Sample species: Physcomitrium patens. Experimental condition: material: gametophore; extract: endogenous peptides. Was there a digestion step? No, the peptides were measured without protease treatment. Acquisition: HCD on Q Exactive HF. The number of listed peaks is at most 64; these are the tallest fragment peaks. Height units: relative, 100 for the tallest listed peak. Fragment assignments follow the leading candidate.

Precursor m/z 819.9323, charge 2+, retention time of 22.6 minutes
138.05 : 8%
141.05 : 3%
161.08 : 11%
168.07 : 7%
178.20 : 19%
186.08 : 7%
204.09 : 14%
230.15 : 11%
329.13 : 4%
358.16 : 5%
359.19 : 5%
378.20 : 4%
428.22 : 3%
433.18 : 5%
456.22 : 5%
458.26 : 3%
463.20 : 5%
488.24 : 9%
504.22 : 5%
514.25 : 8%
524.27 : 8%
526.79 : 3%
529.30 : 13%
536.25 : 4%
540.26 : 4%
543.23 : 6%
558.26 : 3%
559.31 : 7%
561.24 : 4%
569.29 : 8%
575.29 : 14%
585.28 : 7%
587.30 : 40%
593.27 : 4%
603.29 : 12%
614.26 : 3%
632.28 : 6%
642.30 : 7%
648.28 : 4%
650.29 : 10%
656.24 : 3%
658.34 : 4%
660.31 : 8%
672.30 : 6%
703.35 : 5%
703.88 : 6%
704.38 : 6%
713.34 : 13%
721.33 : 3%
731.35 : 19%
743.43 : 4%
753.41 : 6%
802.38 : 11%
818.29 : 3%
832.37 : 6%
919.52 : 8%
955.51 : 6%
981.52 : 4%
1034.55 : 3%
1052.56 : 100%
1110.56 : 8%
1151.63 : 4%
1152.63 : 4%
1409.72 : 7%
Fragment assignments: y10 (1052.56) | b5 (587.30) | y5 (529.30) | b2 (230.15) | b4 (488.24) | b10 (1110.56) | b5-H2O (569.29) | int. PPTVE (524.27) | y13 (1409.72) | a5 (559.31) | b14 2+ (753.41) | y9 (955.51) | b13 2+ 13C (704.38) | b13 2+ (703.88) | b3 (359.19) | int. EEV (358.16) | y6 (658.34) | y11 13C (1152.63) | b9 (981.52) | y11 (1151.63) | y10-H2O (1034.55) | y10 2+ (526.79)
Candidate peptides:
1) TKEEVPPTVEPKAVD, firm
Precursor error: -0.7 ppm
Protein: Uncharacterized protein (LOC112275815, A9SVQ5)
Location: 99-113